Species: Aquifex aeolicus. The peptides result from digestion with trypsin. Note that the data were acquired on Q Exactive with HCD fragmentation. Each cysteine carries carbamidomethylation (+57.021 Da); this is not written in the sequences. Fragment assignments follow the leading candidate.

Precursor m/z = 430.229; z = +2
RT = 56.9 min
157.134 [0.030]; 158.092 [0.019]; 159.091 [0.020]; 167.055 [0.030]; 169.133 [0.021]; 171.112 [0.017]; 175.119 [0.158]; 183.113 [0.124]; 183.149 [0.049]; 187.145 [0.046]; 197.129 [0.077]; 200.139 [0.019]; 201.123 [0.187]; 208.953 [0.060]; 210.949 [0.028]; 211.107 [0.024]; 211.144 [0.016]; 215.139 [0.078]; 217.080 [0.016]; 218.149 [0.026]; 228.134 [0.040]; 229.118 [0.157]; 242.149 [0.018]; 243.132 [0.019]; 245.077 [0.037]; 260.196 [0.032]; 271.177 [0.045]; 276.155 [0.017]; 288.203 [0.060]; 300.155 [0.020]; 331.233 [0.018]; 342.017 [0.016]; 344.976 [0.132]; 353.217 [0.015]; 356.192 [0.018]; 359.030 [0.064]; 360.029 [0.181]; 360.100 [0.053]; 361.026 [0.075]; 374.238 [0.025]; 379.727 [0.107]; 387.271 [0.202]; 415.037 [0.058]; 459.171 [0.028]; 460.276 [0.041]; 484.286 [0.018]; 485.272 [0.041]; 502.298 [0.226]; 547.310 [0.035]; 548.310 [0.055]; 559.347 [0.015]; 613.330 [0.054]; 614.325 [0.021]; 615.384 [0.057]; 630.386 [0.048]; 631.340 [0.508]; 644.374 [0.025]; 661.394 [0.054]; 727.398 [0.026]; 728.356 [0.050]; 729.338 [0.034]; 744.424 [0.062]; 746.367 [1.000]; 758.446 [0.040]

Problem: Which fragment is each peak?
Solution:
y1 +R 175.119
y2 +I 288.203
y3 +V 387.271
y4 +D 502.298
y5 +E 631.340
y6 +D 746.367
b2 +ID 229.118
y1-NH3 158.092
y2-NH3 271.177
y4-H2O 484.286
y4-NH3 485.272
y5-H2O 613.330
y6-H2O 728.356
y6-NH3 729.338
b2-H2O 211.107
a2 201.123
internal-DE-CO 217.080
internal-DE 245.077
internal-DEDV 459.171

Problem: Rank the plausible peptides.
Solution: IDEDVIR - 0.99

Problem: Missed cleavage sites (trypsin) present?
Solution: The peptide contains none.